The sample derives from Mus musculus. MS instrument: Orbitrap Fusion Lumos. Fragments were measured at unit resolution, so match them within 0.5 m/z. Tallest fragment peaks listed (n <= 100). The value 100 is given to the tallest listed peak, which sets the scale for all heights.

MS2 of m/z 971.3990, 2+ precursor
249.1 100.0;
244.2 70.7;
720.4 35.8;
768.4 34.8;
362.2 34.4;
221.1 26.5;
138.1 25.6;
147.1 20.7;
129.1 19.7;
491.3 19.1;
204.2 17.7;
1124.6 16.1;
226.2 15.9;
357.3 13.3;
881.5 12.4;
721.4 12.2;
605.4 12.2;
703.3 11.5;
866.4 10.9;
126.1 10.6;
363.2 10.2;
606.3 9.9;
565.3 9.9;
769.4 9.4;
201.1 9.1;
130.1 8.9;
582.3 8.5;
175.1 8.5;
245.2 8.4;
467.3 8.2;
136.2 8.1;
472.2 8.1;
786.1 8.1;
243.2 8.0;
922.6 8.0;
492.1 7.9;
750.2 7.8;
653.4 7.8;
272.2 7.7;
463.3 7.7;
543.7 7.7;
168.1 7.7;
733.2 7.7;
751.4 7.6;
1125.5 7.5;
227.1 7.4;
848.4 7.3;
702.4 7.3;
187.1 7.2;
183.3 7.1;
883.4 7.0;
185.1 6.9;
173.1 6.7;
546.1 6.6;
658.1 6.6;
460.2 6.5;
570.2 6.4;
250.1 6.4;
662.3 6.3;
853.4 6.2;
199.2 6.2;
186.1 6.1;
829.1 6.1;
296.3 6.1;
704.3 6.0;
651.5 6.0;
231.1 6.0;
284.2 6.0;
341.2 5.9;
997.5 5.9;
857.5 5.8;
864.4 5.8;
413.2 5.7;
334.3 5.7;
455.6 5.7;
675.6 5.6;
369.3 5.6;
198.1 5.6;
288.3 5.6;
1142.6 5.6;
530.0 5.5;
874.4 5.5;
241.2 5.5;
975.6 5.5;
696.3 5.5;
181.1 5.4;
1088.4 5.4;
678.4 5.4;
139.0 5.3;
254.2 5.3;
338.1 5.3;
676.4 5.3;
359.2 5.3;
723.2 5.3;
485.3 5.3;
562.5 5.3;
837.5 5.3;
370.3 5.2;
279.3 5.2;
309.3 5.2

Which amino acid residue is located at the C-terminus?
The residue is lysine (K).

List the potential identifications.
#1 [Gln->pyro-Glu]-QHLENDPGS[Phospho]NEDADIPK [99%]

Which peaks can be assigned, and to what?
y1-H2O (129.1); y1 (147.1); a2 (221.1); y2-H2O (226.2); b2-H2O (231.1); y2 (244.2); b2 (249.1); a3 (334.3); y3 (357.3); b3 (362.2); b3 isotope (363.2); a4 (463.3); y4 (472.2); b4 (491.3); b4 isotope (492.1); b5 (605.4); b6-H2O (702.4); b6-NH3 (703.3); b6-NH3 isotope (704.3); b6 (720.4); b6 isotope (721.4); b8-NH3 (857.5); b8 (874.4); y8-H2O (883.4); y11-H3PO4 (1124.6)

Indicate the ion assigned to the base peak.
Peak m/z 249.1 -> b2: the first 2 residues (QH), charge 1+.

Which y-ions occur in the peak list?
y1, y2, y3 and y4.